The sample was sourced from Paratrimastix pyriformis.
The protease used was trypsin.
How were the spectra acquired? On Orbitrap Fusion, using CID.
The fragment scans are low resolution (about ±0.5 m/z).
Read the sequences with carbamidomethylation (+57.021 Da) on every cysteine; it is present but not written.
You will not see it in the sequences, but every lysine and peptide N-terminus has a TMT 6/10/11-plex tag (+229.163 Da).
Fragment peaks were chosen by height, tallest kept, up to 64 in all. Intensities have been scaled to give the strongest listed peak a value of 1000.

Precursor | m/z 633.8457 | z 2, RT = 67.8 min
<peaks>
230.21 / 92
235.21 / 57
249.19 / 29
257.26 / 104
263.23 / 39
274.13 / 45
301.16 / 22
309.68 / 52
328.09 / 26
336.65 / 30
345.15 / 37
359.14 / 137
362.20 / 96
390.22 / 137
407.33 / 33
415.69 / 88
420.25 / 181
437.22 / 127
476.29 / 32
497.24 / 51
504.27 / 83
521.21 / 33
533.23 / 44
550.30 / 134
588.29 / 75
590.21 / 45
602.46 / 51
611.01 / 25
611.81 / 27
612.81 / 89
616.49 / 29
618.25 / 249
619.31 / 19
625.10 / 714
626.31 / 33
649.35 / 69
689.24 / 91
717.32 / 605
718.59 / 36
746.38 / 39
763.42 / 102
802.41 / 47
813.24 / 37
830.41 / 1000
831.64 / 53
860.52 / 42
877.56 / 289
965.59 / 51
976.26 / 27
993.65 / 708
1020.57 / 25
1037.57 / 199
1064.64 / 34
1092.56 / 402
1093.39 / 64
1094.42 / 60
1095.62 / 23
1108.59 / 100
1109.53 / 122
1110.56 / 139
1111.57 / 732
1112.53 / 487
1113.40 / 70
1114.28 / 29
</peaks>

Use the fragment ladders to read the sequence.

For precursor m/z 633.8457 and charge 2+: neutral mass 1265.677 Da.

y series (read from the C-terminus; start 19.018, water plus a proton):
y2 274.13: +255.11 = a gap, perhaps R + V
y3 437.22: +163.09 = Y
y4 550.30: +113.08 = L/I
y5 649.35: +99.05 = V
y6 763.42: +114.07 = N
y7 877.56: +114.14 = N
From: last y ion; to: whole peptide (MH+); difference: 389.12 = C(+57.02) with the terminal +229.16

Reading from the N-terminal end, the b series starts at a proton (1.007):
b1 390.22: +389.21 = C(+57.02) with the terminal +229.16
b2 504.27: +114.05 = N
b3 618.25: +113.98 = N
b4 717.32: +99.07 = V
b5 830.41: +113.09 = L/I
b6 993.65: +163.24 = Y
b7 1092.56: +98.91 = V
The gap from the last b ion to the whole peptide (MH+, less water) is 156.11, which corresponds to R

It matches CNNVLYVR, which is 1265.675 Da by calculation. These steps cannot tell L from I.

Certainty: 0.99
Peak annotations:
274.13 y(2)
362.20 a(1)
390.22 b(1)
420.25 y(3)-NH3
437.22 y(3)
476.29 a(2)
504.27 b(2)
533.23 y(4)-NH3
550.30 y(4)
590.21 a(3)
618.25 b(3)
619.31 b(3) isotope
625.10 prec-H2O++
649.35 y(5)
717.32 b(4)
746.38 y(6)-NH3
763.42 y(6)
802.41 a(5)
830.41 b(5)
860.52 y(7)-NH3
877.56 y(7)
993.65 b(6)
1092.56 b(7)
1093.39 b(7) isotope